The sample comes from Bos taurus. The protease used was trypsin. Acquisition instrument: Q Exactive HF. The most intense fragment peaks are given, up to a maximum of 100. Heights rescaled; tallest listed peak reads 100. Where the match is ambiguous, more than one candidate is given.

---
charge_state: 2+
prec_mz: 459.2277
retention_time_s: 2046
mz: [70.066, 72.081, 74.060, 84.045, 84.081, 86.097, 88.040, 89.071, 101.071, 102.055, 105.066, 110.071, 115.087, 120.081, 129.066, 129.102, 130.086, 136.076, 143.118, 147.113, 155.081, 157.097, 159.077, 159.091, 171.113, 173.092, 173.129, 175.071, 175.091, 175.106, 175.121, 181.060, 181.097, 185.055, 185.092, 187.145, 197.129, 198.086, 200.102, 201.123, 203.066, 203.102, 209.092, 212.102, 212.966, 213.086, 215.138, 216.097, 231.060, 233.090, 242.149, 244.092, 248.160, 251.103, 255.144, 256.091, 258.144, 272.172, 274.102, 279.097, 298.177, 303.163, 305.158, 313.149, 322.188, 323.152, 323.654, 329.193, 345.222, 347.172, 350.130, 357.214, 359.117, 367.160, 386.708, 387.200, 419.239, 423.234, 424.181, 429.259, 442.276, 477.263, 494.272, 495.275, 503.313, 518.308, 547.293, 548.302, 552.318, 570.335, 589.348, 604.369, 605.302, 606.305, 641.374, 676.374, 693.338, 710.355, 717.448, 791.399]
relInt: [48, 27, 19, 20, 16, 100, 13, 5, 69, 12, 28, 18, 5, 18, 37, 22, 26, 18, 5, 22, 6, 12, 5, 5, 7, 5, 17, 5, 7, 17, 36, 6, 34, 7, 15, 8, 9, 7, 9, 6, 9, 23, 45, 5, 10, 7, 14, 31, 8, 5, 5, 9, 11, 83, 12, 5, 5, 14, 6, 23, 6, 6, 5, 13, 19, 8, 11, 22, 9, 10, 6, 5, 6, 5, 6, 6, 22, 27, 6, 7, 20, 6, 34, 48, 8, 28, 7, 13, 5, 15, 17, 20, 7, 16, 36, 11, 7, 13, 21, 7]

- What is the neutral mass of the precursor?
  Subtract 1.00728 from the m/z and multiply the result by 2: 916.441 Da.

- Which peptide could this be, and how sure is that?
  [Gln->pyro-Glu]-QPSQATFR (98%)

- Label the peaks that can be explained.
  175.121 [y1], 322.188 [y2], 423.234 [y3], 494.272 [y4], 209.092 [b2], 424.181 [b4], 305.158 [y2-NH3], 605.302 [y5-NH3], 279.097 [b3-NH3], 84.045 [a1], 181.097 [a2], 70.066 [Imm-P], 74.060 [Imm-T], 101.071 [Imm-Q], 120.081 [Imm-F]

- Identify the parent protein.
  Epiplakin 1 (EPPK1, A0A3Q1LMV9), residues 1514 to 1521.

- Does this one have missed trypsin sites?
  Missed cleavages: none.

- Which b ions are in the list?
  b2 and b4.